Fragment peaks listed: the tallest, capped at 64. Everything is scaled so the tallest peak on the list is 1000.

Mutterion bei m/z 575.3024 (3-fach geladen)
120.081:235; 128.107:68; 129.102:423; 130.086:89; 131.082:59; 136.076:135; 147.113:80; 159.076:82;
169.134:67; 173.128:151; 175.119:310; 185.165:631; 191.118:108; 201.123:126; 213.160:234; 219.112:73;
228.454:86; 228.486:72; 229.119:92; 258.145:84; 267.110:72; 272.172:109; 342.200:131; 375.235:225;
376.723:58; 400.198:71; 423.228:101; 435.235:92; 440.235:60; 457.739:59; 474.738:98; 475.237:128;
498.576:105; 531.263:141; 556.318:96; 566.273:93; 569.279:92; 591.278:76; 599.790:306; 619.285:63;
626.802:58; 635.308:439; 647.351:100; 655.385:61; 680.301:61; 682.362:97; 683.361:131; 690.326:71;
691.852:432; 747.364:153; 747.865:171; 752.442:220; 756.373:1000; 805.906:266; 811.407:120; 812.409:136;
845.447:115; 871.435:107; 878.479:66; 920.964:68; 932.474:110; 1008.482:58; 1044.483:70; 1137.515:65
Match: IVELAHSGARPCDISR [0.99]
Mods: none | Elemental formula: C72H122N24O23S | Theoretical neutral mass: 1722.8835 Da | Mass error: +1.1 ppm | Cleavages seen: 10 of 15 | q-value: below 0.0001 | From protein: Paired box protein Pax-6 (PAX6, P26367) | Position in protein: 29-44 | Organism: Homo sapiens | Observed mass: 1722.885 Da | Order taken from the database: S7-A9, P11-D13, I14-S15
Marked peaks: 173.128 = internal IS-CO; 175.119 = y1; 185.165 = a2; 201.123 = internal IS; 213.160 = b2; 229.119 = internal VE; 342.200 = b3; 375.235 = y3; 531.263 = y10^2+; 591.278 = y11-NH3^2+; 599.790 = y11^2+; 626.802 = y12-NH3^2+; 635.308 = y12^2+; 690.326 = y6; 691.852 = y13^2+; 747.364 = y14-H2O^2+; 747.865 = y14-NH3^2+; 756.373 = y14^2+; 805.906 = y15^2+; 878.479 = b9; 1044.483 = y10-NH3

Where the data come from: Sample source (organism): Homo sapiens. Enzyme used for proteolysis: trypsin. Data were collected with HCD fragmentation on Orbitrap Exploris 480.